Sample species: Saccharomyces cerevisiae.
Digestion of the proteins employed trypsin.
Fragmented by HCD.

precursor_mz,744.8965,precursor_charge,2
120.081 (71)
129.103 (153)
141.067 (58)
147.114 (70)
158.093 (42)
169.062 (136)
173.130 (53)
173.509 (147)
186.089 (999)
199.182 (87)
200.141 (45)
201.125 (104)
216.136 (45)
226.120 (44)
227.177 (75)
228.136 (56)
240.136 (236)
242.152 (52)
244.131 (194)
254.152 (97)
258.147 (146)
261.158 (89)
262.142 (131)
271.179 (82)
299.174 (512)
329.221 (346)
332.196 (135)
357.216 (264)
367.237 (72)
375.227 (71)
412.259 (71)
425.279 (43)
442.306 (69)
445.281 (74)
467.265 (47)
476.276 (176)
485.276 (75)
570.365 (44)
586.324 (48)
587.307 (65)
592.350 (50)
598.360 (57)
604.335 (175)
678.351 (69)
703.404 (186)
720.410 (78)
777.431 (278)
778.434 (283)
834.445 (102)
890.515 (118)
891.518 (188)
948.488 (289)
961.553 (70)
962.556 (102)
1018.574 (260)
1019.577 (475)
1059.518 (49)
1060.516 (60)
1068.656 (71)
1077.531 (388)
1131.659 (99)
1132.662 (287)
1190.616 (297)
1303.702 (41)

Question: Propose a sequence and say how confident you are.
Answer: ANILENMVQTLDK (prob. 99%)

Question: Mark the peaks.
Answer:
mz,ion
147.114,y1
262.142,y2
375.227,y3
476.276,y4
604.335,y5
703.404,y6
834.445,y7
948.488,y8
1077.531,y9
1190.616,y10
1303.702,y11
186.089,b2
299.174,b3
412.259,b4
129.103,y1-H2O
244.131,y2-H2O
357.216,y3-H2O
586.324,y5-H2O
587.307,y5-NH3
1059.518,y9-H2O
169.062,b2-NH3
158.093,a2
271.179,a3
199.182,internal IL-CO
200.141,internal NI-CO
227.177,internal IL
228.136,internal NI
1060.516,y9-H2O 13C

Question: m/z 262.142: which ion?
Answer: The peak at m/z 262.142 is y2: the last 2 residues (DK), charge 1+.